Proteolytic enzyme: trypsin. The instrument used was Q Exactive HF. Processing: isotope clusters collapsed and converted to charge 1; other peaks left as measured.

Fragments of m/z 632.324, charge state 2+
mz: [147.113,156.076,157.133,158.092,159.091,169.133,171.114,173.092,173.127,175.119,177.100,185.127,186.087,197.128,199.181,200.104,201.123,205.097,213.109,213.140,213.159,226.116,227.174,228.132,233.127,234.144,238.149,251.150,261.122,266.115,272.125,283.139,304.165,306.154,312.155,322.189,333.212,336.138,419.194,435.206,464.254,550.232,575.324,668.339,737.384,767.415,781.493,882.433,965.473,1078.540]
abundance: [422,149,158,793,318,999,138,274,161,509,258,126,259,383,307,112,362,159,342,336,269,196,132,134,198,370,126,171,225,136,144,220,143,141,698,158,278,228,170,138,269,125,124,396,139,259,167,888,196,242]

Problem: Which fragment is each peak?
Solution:
  147.113 y1+ +K
  234.144 y2+ +S
  333.212 y3+ +V
  464.254 y4+ +M
  668.339 y6+ +GF
  767.415 y7+ +V
  882.433 y8+ +D
  186.087 b2+ +NA
  283.139 b3+ +P
  266.115 b3-NH3+
  158.092 a2+
  272.125 internal DVG
  304.165 internal VGF
  312.155 internal PVD
  336.138 internal GFM
  419.194 internal DVGF
  435.206 internal VGFM

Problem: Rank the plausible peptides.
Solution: NAPVDVGFMVSK (99%)

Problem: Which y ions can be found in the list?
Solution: y1, y2, y3, y4, y6, y7 and y8.

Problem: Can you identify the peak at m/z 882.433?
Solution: The signal at m/z 882.433 corresponds to y8+, namely the last 8 residues (DVGFMVSK), charge 1+.